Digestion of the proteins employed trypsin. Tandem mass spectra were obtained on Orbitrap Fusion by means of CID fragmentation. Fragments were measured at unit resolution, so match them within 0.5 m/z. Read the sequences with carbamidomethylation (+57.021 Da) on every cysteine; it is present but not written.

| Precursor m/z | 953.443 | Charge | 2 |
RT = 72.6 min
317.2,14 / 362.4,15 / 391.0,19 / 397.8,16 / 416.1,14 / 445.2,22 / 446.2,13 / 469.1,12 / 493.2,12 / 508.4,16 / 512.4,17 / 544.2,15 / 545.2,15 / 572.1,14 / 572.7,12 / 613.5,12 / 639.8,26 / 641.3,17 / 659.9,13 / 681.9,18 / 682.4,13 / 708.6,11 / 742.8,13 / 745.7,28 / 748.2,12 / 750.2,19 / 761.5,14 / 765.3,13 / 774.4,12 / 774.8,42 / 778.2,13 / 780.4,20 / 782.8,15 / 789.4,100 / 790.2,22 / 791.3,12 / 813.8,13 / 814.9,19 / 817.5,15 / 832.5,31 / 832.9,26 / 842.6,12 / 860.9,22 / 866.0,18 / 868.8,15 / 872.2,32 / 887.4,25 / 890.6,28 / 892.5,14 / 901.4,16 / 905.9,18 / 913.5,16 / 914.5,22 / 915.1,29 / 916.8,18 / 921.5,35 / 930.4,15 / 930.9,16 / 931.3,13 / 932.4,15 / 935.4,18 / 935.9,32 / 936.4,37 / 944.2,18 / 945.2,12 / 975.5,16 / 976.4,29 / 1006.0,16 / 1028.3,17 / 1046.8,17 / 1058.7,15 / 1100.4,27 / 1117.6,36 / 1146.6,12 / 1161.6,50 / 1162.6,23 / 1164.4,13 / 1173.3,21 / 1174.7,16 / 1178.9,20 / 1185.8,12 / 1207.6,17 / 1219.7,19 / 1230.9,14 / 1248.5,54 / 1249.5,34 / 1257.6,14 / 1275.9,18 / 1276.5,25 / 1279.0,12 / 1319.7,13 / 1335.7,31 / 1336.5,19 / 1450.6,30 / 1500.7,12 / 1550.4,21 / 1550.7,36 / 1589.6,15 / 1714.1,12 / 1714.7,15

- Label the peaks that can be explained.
  y3: 317.2
y4: 445.2
b6-17: 641.3
y8: 789.4
y8 isotope: 790.2
y16^2+: 832.5
b8-18: 913.5
b8-17: 914.5
y10: 975.5
b10: 1117.6
y11: 1161.6
y11 isotope: 1162.6
b11: 1174.7
y12: 1248.5
y12 isotope: 1249.5
b12-18: 1257.6
y13: 1335.7
y15: 1550.7
b15: 1589.6

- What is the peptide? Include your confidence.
  IEITNSSWDAGTGEQAAR, probability 99%